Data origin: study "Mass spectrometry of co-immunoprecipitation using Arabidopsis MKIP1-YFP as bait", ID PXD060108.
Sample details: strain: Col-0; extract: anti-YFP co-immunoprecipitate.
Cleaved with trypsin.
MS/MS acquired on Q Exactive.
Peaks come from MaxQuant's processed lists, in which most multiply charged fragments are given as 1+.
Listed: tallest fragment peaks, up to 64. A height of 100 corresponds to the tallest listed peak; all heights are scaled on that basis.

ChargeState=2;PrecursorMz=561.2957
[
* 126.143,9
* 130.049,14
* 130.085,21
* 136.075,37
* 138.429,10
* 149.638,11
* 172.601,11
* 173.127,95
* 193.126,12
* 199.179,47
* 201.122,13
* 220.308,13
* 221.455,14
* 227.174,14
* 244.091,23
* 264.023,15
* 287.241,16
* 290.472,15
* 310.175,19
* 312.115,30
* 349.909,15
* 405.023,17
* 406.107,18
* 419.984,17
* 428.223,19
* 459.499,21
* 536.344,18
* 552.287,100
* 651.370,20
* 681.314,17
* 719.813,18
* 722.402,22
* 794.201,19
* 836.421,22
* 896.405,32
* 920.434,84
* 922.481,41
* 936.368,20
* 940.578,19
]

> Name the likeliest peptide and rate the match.
* QAEAADLLYK (0.99)

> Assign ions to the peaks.
130.09 [y1-NH3] | 136.08 [imm(Y)] | 310.18 [y2] | 312.12 [b3-NH3] | 536.34 [y4] | 552.29 [p-H2O++] | 651.37 [y5] | 681.31 [b7-H2O] | 722.40 [y6] | 922.48 [y8]

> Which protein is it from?
Protein PIR (PIR, Q5S2C3), residues 1085 to 1094; number of other genes with the same peptide: 3.

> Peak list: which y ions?
y2, y4, y5, y6 and y8.

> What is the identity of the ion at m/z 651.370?
The annotation at m/z 651.370 is y5, which stands for the last 5 residues (DLLYK), charge 1+.

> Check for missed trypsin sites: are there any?
No, none.